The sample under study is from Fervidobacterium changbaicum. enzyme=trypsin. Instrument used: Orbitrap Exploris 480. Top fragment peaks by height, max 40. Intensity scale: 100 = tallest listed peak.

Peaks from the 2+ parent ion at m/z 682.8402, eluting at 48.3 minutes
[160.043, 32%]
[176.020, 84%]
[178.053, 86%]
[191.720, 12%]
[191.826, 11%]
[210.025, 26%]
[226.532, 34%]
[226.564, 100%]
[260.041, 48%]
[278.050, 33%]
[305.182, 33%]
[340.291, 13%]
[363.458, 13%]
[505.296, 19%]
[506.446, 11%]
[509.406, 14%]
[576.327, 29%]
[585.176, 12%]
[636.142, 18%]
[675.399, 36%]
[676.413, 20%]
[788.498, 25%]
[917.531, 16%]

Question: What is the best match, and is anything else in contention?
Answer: ADNM(ox)ELVATVTGK
Estimated confidence: confident
Not ruled out: nothing close

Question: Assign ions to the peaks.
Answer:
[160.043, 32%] unknown
[176.020, 84%] unknown
[178.053, 86%] unknown
[191.720, 12%] unknown
[191.826, 11%] unknown
[210.025, 26%] unknown
[226.532, 34%] unknown
[226.564, 100%] unknown
[260.041, 48%] unknown
[278.050, 33%] unknown
[305.182, 33%] y3
[340.291, 13%] unknown
[363.458, 13%] unknown
[505.296, 19%] y5
[506.446, 11%] unknown
[509.406, 14%] unknown
[576.327, 29%] y6
[585.176, 12%] unknown
[636.142, 18%] unknown
[675.399, 36%] y7
[676.413, 20%] unknown
[788.498, 25%] y8
[917.531, 16%] y9

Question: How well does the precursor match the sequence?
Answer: Calculation gives m/z 682.8399, hence an error of +0.4 ppm.